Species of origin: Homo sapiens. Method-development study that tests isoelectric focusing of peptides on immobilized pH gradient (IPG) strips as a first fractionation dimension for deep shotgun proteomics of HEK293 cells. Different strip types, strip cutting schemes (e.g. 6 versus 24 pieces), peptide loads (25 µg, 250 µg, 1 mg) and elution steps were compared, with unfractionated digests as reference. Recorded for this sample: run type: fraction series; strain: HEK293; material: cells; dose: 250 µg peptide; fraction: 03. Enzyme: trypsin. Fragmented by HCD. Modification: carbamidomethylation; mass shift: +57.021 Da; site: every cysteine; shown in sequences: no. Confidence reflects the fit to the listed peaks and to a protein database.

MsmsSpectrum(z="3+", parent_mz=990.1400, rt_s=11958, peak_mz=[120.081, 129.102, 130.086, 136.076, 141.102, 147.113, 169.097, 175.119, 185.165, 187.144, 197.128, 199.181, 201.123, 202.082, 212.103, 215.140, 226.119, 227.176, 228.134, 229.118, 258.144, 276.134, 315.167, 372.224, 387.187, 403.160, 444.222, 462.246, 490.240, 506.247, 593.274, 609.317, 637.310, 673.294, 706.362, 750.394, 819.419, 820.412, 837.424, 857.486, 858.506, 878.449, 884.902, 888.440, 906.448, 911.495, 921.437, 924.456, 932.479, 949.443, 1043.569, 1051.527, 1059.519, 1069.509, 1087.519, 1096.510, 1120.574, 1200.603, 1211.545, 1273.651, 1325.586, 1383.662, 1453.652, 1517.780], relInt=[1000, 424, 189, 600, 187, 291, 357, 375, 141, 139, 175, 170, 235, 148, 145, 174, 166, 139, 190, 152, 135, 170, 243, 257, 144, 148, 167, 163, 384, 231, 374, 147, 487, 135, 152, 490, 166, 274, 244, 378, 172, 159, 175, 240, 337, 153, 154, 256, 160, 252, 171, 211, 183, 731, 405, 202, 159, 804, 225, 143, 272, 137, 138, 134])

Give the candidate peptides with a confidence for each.
[Gln->pyro-Glu]-QQLHFISSYLPAFQNDFENLSTEEK [0.90]

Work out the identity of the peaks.
  120.081 F immonium
  129.102 y1-H2O
  130.086 y1-NH3
  136.076 Y immonium
  141.102 internal PA-CO
  147.113 y1
  169.097 internal PA
  201.123 internal IS
  212.103 a2
  228.134 internal NL
  258.144 y2-H2O
  276.134 internal FQ
  315.167 internal NLS
  387.187 y3-H2O
  444.222 internal PAFQ
  462.246 a4
  490.240 b4
  506.247 y4
  593.274 y5
  609.317 a5
  637.310 b5
  673.294 internal PAFQND
  706.362 y6
  750.394 b6
  819.419 b7-H2O
  820.412 y7
  837.424 b7
  884.902 y15^2
  906.448 b8-H2O
  924.456 b8
  949.443 y8
  1059.519 a9
  1069.509 b9-H2O
  1087.519 b9
  1096.510 y9
  1200.603 b10
  1211.545 y10
  1325.586 y11
  1453.652 y12

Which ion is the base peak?
Assignment for m/z 120.081: F immonium, i.e. the immonium ion of phenylalanine.

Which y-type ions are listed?
y1, y4, y5, y6, y7, y8, y9, y10, y11, y12 and y15.